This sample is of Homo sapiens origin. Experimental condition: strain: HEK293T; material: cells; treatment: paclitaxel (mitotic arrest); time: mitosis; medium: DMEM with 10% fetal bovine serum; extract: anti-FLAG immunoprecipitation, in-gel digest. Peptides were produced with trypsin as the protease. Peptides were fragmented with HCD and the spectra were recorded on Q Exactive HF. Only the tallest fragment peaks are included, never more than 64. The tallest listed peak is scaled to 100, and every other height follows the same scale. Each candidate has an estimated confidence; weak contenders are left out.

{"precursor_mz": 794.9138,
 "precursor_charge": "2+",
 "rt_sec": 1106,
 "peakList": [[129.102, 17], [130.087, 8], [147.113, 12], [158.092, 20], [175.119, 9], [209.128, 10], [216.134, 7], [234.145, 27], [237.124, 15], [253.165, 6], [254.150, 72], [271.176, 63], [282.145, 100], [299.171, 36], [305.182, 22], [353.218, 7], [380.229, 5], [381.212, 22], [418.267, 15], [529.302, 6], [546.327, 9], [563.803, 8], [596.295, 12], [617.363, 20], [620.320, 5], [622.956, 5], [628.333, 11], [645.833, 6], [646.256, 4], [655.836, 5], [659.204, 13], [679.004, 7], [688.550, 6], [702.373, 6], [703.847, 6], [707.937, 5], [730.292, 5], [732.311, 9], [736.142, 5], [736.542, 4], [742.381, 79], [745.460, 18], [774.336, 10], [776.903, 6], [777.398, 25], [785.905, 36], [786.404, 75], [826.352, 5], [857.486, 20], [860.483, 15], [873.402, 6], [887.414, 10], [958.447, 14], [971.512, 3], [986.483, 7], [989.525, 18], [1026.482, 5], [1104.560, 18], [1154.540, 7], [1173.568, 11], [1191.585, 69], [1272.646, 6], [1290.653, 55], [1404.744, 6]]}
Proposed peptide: [Carbamidomethyl]-QLVSDEDKAQLASK [35%]
Matched peaks: 129.102: y1-H2O | 130.087: y1-NH3 | 147.113: y1 | 158.092: a1 | 216.134: y2-H2O | 234.145: y2 | 271.176: a2 | 282.145: b2-NH3 | 299.171: b2 | 305.182: y3 | 380.229: b3-H2O | 381.212: b3-NH3 | 418.267: y4 | 529.302: y5-NH3 | 546.327: y5 | 596.295: y11 2+ | 617.363: y6 | 645.833: y12 2+ | 702.373: y13 2+ | 745.460: y7 | 785.905: p-H2O 2+ | 786.404: p-NH3 2+ | 826.352: b7-H2O | 860.483: y8 | 971.512: y9-H2O | 989.525: y9 | 1026.482: b9-NH3 | 1104.560: y10 | 1154.540: b10-NH3 | 1173.568: y11-H2O | 1191.585: y11 | 1272.646: y12-H2O | 1290.653: y12